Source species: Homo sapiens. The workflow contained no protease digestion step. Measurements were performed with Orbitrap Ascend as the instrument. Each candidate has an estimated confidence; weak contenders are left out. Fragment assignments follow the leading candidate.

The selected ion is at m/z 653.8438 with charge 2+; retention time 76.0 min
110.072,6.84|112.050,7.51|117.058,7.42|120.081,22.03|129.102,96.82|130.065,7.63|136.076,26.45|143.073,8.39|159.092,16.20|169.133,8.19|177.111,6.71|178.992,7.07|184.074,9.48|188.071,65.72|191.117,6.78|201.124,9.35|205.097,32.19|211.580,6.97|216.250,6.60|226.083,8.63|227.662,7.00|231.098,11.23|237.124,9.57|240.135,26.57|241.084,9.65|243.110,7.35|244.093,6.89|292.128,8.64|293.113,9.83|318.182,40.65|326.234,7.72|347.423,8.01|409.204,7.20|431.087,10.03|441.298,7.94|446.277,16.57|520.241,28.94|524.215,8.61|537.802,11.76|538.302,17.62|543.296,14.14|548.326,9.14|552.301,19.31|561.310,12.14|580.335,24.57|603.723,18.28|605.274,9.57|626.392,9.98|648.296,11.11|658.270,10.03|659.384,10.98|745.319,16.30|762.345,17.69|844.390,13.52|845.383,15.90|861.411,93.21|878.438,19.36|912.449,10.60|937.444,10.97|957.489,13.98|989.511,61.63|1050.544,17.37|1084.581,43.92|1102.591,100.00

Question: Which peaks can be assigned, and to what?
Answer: y(1) +W = 205.097, y(2) +L = 318.182, y(3) +K = 446.277, y(5) +NV = 659.384, b(4) = 520.241, b(5) +Q = 648.296, b(6) +N = 762.345, b(7) +V = 861.411, b(8) +K = 989.511, b(9) +L = 1102.591, b(2)-H2O = 240.135, b(6)-NH3 = 745.319, b(7)-NH3 = 844.390, b(9)-H2O = 1084.581, QN internal = 243.110, DQ internal = 244.093, imm(F) = 120.081, imm(W) = 159.092

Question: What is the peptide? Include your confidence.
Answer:
1) KEFDQNVKLW (99%)

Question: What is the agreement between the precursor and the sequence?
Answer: By calculation the m/z is 653.8431, which means an error of +1.0 ppm.

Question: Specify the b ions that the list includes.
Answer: b4, b5, b6, b7, b8 and b9.

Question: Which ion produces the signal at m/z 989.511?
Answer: m/z 989.511, ion b(8), the first 8 residues (KEFDQNVK), charge 1+.